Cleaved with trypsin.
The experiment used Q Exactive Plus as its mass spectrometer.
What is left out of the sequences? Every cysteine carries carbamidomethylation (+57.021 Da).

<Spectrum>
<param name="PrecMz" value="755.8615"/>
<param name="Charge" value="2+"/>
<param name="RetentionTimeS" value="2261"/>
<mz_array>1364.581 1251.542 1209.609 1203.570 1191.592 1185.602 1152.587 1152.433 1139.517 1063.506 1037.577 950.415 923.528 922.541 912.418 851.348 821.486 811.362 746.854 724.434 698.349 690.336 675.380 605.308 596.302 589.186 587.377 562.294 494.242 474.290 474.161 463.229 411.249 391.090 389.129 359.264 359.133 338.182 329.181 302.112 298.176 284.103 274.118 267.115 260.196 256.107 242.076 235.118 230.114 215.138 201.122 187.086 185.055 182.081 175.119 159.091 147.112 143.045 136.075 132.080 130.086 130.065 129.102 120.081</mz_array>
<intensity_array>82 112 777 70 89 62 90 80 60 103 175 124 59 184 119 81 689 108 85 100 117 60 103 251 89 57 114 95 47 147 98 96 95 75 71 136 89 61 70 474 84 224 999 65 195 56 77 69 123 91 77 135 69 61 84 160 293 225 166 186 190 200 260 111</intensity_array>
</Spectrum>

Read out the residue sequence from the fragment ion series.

With a charge of 2+, the precursor at m/z 755.8615 amounts to 1509.708 Da as a neutral molecule.

The y series is read from the C-terminus and starts from water plus a proton (19.018):
y1 147.112: +128.094 = K
y2 260.196: +113.084 = L/I
y3 359.264: +99.068 = V
y4 474.290: +115.026 = D
y5 587.377: +113.087 = L/I
y6 724.434: +137.057 = H
y7 821.486: +97.052 = P
y8 922.541: +101.055 = T
y10 1152.587: +230.046 = a gap consistent with D + D
y11 1209.609: +57.022 = G
From the end of the y ladder to the whole peptide (MH+): 301.11 = maybe D + W; order not shown

b ladder (N-terminus first), start = proton (1.007):
b2 302.112: +301.105 = maybe D + W; order not shown
b3 359.133: +57.021 = G
b4 474.161: +115.028 = D
b5 589.186: +115.025 = D
b(n) 1251.542: +662.356 = a stretch that the mass alone does not identify
Gap from the last b ion to MH+ - H2O: 241.16 = maybe K + L/I; order not shown

That gives {301.105}GDDTPHLDVLK; these steps do not settle the rest. Each L may be isoleucine.

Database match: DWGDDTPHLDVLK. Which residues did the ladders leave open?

DW weighs 301.106, for the gap of 301.105.
Calculated mass 1509.710 Da; observed 1509.708 Da.

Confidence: 0.99
Fragment matches: 147.112 -> y1+, 260.196 -> y2+, 359.264 -> y3+, 474.290 -> y4+, 587.377 -> y5+, 724.434 -> y6+, 821.486 -> y7+, 411.249 -> y7++, 922.541 -> y8+, 1152.587 -> y10+, 1209.609 -> y11+, 605.308 -> y11++, 698.349 -> y12++, 302.112 -> b2+, 359.133 -> b3+, 474.161 -> b4+, 589.186 -> b5+, 1251.542 -> b11+, 129.102 -> y1-H2O+, 130.086 -> y1-NH3+, 1191.592 -> y11-H2O+, 596.302 -> y11-H2O++, 284.103 -> b2-H2O+, 274.118 -> a2+, 746.854 -> p-H2O++, 235.118 -> internal PH, 389.129 -> internal GDDT, 463.229 -> internal PHLD, 562.294 -> internal PHLDV, 675.380 -> internal PHLDVL, 159.091 -> immonium W